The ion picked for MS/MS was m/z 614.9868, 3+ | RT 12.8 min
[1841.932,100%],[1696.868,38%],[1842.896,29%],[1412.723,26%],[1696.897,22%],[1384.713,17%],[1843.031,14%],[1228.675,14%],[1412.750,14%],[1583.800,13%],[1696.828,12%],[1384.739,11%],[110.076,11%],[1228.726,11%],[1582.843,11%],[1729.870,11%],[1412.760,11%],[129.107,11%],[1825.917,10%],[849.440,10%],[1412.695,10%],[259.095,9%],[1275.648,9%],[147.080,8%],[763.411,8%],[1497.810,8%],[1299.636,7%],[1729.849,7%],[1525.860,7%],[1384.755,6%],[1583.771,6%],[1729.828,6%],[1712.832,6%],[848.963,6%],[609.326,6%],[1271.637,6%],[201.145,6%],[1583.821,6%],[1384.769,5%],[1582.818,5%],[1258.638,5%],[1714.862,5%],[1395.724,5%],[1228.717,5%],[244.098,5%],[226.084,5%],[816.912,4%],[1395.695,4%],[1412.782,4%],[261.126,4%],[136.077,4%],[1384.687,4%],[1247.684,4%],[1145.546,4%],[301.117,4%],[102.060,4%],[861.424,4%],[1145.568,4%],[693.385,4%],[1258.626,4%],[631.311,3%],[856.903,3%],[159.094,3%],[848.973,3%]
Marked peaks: {"y(1)": 147.08, "y(2)": 261.13, "y(13)^2": 816.91, "y(14)": 1729.85, "b(10)": 1275.65, "b(11)": 1412.72, "b(12)": 1525.86, "b(12)^2": 763.41, "b(13)": 1582.82, "b(14)": 1696.87, "b(14)^2": 848.96, "y(2)-17": 244.10, "y(3)-17": 301.12, "y(14)-17": 1712.83, "y(14)-17^2": 856.90, "b(10)-17": 1258.64, "b(11)-17": 1395.70, "a(10)": 1247.68, "a(11)": 1384.74, "a(12)": 1497.81, "parent-17^3": 609.33, "immonium Y": 136.08, "immonium W": 159.09}
Proposed sequence: LPSYRSWRTQHIGNQ
Chance of being right: 99%
Calculated monoisotopic mass: 1841.9285 Da
Error: +5.5 ppm
Matched intensity: 30%
Bonds covered: 7 of 14
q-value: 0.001
Protein match: Receptor-type tyrosine-protein phosphatase C (PTPRC, P08575)
Observed mass: 1841.939 Da

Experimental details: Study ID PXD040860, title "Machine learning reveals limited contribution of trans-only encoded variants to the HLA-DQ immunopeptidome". Source organism: Homo sapiens. HLA-DQ-bound peptides were purified with an HLA-DQ-specific antibody from 16 HLA-homozygous B lymphoblastoid cell lines covering 14 frequent HLA-DQ molecules. The data were used to train and evaluate a peptide presentation predictor and to test whether trans-only HLA-DQ alpha/beta variants contribute to the HLA-DQ immunopeptidome. Each cell line's eluate was fractionated by reversed-phase HPLC, and each fraction was run separately. Recorded for this sample: run type: fraction series; strain: IHW09100; material: HLA-homozygous B lymphoblastoid cells; medium: RPMI with 15% fetal bovine serum and sodium pyruvate; extract: HLA-DQ-bound peptides (SPVL3 antibody affinity eluate); fraction: RP-HPLC fraction 20. Undigested sample; no protease applied. Instrument for these spectra: TripleTOF 5600.